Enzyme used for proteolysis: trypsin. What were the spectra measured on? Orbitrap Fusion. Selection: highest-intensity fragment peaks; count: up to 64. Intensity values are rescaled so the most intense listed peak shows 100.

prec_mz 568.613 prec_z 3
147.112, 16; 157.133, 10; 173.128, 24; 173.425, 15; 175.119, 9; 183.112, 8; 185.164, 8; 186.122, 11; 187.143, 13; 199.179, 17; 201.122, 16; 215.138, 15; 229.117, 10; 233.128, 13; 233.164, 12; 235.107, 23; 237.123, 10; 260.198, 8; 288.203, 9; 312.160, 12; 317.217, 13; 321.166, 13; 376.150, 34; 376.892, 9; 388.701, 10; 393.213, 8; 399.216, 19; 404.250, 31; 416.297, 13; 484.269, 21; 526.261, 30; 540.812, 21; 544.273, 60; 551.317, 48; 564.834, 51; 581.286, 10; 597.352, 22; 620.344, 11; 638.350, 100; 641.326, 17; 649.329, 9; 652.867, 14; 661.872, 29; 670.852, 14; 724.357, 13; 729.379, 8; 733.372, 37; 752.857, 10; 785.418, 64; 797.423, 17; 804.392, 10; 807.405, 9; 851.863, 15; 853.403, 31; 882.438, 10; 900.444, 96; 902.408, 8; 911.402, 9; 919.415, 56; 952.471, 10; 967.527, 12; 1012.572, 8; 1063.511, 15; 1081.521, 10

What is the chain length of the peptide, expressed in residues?
Peptide length = 16 residues.

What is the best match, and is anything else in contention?
GKVDGSPYDFSFSGLK, almost certain

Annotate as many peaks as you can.
147.112 [y(1)], 260.198 [y(2)], 317.217 [y(3)], 404.250 [y(4)], 551.317 [y(5)], 638.350 [y(6)], 785.418 [y(7)], 393.213 [y(7)^2], 900.444 [y(8)], 1063.511 [y(9)], 186.122 [b(2)], 544.273 [b(6)], 641.326 [b(7)], 321.166 [b(7)^2], 804.392 [b(8)], 919.415 [b(9)], 620.344 [y(6)-H2O], 882.438 [y(8)-H2O], 526.261 [b(6)-H2O], 312.160 [b(7)-H2O^2], 235.107 [int. FS], 376.150 [int. PYD]
Apparently also in the isolation window: GTLHLSDEVEIIGIHEDIRK/4 at m/z 569.31, with 416.297 [y(3)], 724.357 [b(7)], 797.423 [y(6)], 853.403 [b(8)], 952.471 [b(9)], 967.527 [y(8)], 1081.521 [b(10)]